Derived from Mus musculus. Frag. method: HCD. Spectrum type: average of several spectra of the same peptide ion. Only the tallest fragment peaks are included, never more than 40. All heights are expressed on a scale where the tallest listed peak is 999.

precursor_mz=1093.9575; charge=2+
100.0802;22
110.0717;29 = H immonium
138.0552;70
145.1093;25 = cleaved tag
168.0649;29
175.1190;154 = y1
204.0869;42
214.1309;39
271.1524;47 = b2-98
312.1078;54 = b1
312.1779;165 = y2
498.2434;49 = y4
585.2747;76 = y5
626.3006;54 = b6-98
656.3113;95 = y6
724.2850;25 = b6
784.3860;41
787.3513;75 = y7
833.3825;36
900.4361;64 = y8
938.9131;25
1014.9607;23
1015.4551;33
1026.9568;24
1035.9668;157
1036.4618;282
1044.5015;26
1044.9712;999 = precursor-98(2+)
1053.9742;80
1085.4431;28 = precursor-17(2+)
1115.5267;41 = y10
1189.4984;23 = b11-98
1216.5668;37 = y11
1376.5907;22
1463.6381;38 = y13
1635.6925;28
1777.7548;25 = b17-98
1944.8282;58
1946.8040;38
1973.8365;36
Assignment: (itraq4)-S(ph)GPSGNSC(cam)TSQLMASGEHR
Confidence: 95%
Modified residues: an iTRAQ 4-plex tag on the N-terminus, phosphorylation on S1 and carbamidomethylation on C8 | Chemical formula: C79[13C]3H136N28[15N]O35PS2 | Theoretical neutral mass: 2185.9004 Da | Matched intensity: 65% | Backbone bonds with an ion: 11 of 18 | Protein: Phosphatidylinositol 4-phosphate 5-kinase type-1 alpha (Pip5k1a, P70182) | Location: 458-476 | Organism: Mus musculus